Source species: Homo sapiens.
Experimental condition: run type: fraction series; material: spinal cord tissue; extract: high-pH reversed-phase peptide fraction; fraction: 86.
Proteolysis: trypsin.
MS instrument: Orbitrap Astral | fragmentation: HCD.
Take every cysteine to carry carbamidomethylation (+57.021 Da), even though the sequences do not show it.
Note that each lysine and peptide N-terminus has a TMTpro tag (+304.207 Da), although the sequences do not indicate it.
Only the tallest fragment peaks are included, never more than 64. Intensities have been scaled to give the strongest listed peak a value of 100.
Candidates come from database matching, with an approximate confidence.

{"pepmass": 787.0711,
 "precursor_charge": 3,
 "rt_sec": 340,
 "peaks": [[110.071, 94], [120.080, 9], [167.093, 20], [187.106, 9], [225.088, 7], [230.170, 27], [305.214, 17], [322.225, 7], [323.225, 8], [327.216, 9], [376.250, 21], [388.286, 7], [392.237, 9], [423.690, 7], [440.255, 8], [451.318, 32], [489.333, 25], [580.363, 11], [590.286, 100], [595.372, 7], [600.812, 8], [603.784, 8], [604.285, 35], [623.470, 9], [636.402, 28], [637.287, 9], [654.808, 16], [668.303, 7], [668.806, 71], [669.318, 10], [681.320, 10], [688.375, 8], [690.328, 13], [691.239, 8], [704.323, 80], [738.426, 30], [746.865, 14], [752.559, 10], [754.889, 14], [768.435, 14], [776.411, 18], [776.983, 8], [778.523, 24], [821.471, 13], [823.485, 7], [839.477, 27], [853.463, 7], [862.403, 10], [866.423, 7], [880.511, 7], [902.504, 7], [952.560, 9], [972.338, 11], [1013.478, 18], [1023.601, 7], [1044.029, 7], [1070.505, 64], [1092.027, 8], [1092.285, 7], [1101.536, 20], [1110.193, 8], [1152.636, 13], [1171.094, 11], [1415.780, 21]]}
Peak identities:
mz,ion
451.318,y1
580.363,y2
738.426,y4
839.477,y5
952.560,y6
1023.601,y7
1152.636,y8
862.403,y13²⁺
376.250,b1
489.333,b2
636.402,b3
1013.478,b6
1070.505,b7
604.285,b8²⁺
668.806,b9²⁺
704.323,b10²⁺
821.471,y5-H2O
110.071,Imm-H
120.080,Imm-F
305.214,whole tag
Rank 1: ALFCGCGHEALTGTEK 0.99
Molecular formula: C89[13C]14H165N23[15N]4O31S2; Calculated mass: 2358.1957 Da; Backbone bonds with an ion: 12 of 15; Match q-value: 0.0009; Protein: Myelin proteolipid protein (PLP1, P60201); Residues: 30-45; Taxon: Homo sapiens